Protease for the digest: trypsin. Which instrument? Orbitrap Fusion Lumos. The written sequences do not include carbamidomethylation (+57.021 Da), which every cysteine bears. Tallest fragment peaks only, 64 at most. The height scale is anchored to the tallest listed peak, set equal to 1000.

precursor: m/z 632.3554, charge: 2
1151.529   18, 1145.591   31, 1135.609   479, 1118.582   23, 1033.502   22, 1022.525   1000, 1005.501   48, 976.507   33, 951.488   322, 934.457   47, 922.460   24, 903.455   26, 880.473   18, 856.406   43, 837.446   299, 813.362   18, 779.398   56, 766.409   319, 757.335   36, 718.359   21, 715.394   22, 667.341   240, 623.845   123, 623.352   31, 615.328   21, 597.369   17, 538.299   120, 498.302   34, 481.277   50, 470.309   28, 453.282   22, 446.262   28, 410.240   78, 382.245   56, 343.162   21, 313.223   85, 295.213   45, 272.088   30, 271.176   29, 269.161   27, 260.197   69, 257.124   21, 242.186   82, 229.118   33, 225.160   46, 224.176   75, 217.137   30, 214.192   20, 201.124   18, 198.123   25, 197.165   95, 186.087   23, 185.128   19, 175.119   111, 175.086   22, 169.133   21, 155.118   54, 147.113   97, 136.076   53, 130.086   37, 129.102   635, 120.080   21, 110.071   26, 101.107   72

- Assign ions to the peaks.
  y1	175.119
y4	538.299
y5	667.341
y6	766.409
y7	837.446
y8	951.488
y9	1022.525
y10	1135.609
b2	242.186
b3	313.223
b5	498.302
b6	597.369
b9	976.507
y2-NH3	271.176
y8-NH3	934.457
y9-NH3	1005.501
y10-NH3	1118.582
b2-H2O	224.176
b2-NH3	225.160
b3-H2O	295.213
b4-NH3	410.240
b5-NH3	481.277
a1	101.107
a2	214.192
a5	470.309
precursor-H2O++	623.352
precursor-NH3++	623.845
internal LA	185.128
internal AN	186.087
internal VE-CO	201.124
internal VE	229.118
internal ANA	257.124
imm. Y	136.076

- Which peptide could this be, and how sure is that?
  KLANAVESYLR (0.99)

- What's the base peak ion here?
  The peak at m/z 1022.525 is y9: the last 9 residues (ANAVESYLR), charge 1+.

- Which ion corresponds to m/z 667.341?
  The ion observed at m/z 667.341 is y5. It represents the last 5 residues (ESYLR), charge 1+.